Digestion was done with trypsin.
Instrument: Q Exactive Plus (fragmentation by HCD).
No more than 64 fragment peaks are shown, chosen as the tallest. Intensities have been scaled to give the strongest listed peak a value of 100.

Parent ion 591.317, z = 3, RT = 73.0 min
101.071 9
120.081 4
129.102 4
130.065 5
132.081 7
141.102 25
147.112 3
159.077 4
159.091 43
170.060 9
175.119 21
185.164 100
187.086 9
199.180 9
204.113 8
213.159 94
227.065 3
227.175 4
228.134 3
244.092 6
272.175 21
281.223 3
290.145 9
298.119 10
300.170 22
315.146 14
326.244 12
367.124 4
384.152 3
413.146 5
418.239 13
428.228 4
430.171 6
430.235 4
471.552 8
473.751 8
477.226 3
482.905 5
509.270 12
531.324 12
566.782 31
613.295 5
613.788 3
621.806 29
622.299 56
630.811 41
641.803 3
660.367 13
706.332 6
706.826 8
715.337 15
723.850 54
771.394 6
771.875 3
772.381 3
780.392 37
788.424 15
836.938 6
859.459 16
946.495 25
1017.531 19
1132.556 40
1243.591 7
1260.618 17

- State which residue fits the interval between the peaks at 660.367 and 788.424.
  For a gap of 128.057, the match is glutamine (Q), with residue mass 128.059.

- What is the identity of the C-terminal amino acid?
  R, that is, arginine.

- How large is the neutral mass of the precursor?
  M = (m/z − 1.00728) × 3 = 1770.929 Da.

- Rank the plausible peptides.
  VLLWQDASAQEIKDR (0.99)

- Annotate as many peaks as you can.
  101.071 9 imm. Q
120.081 4 none
129.102 4 none
130.065 5 none
132.081 7 none
141.102 25 none
147.112 3 none
159.077 4 int(AS)
159.091 43 imm. W
170.060 9 none
175.119 21 y1+
185.164 100 a2+
187.086 9 none
199.180 9 int(LL-CO)
204.113 8 none
213.159 94 b2+
227.065 3 none
227.175 4 int(LL)
228.134 3 none
244.092 6 int(QD)
272.175 21 int(LW-CO)
281.223 3 none
290.145 9 y2+
298.119 10 none
300.170 22 int(LW)
315.146 14 int(WQ)
326.244 12 b3+
367.124 4 none
384.152 3 none
413.146 5 none
418.239 13 y3+
428.228 4 int(LWQ)
430.171 6 int(WQD)
430.235 4 y7++
471.552 8 none
473.751 8 y8++
477.226 3 none
482.905 5 y12+++
509.270 12 y9++
531.324 12 y4+
566.782 31 y10++
613.295 5 none
613.788 3 none
621.806 29 y11-H2O++
622.299 56 y11-NH3++
630.811 41 y11++
641.803 3 none
660.367 13 y5+
706.332 6 none
706.826 8 none
715.337 15 y12-NH3++
723.850 54 y12++
771.394 6 y6-NH3+
771.875 3 y13-NH3++
772.381 3 y13-NH3++ iso1
780.392 37 y13++
788.424 15 y6+
836.938 6 y14++
859.459 16 y7+
946.495 25 y8+
1017.531 19 y9+
1132.556 40 y10+
1243.591 7 y11-NH3+
1260.618 17 y11+